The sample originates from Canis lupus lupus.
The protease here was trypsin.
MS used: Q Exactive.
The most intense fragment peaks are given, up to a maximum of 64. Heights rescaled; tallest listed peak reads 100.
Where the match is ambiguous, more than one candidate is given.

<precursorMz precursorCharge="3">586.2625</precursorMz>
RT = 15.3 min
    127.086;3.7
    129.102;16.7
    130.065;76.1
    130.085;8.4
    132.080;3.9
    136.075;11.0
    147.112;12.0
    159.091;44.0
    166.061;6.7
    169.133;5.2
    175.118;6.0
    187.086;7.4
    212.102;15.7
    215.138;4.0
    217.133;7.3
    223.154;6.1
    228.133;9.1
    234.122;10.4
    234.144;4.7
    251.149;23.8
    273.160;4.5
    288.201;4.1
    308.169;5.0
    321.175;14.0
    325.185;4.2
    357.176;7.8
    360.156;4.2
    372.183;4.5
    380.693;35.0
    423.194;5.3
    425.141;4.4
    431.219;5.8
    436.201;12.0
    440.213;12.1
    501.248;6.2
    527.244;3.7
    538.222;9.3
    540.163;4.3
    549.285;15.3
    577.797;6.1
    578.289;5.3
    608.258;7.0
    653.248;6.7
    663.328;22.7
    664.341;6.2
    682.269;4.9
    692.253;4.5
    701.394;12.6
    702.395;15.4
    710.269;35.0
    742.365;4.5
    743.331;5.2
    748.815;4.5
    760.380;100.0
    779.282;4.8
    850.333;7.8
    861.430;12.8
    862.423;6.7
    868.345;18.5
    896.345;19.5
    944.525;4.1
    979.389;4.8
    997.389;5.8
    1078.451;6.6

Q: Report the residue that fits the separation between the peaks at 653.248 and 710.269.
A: The gap equals 57.021 and corresponds to glycine (G), which has a residue mass of 57.021.

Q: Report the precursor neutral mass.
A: With 1.00728 as the proton mass, (m/z − 1.00728) × 3 = 1755.766 Da.

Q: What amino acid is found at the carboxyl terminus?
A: The residue is lysine (K).

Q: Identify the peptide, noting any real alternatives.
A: LHGDDN(+0.98)GWTPNLDSSK
Confidence: 0.99
Could also be: none

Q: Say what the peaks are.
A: 129.102 -> y1-H2O; 130.085 -> y1-NH3; 147.112 -> y1; 159.091 -> Imm-W; 212.102 -> b4(2+); 223.154 -> a2; 228.133 -> int NL; 234.144 -> y2; 251.149 -> b2; 308.169 -> b3; 321.175 -> y3; 325.185 -> int PNL; 372.183 -> y7-NH3(2+); 380.693 -> y7(2+); 423.194 -> b4; 425.141 -> int HGDD; 431.219 -> y8(2+); 436.201 -> y4; 440.213 -> int PNLD; 527.244 -> int PNLDS; 538.222 -> b5; 549.285 -> y5; 653.248 -> b6; 663.328 -> y6; 710.269 -> b7; 742.365 -> y7-H2O; 760.380 -> y7; 861.430 -> y8; 896.345 -> b8; 979.389 -> b9-H2O; 997.389 -> b9

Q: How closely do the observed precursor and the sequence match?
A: The m/z should be 586.2639 in theory, so the error is -2.5 ppm.

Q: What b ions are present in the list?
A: b2, b3, b4, b5, b6, b7, b8 and b9.

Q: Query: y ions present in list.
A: y1, y2, y3, y4, y5, y6, y7 and y8.

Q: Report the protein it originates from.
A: Neuropilin (NRP2, A0A8C0MLU9), residues 311 to 326.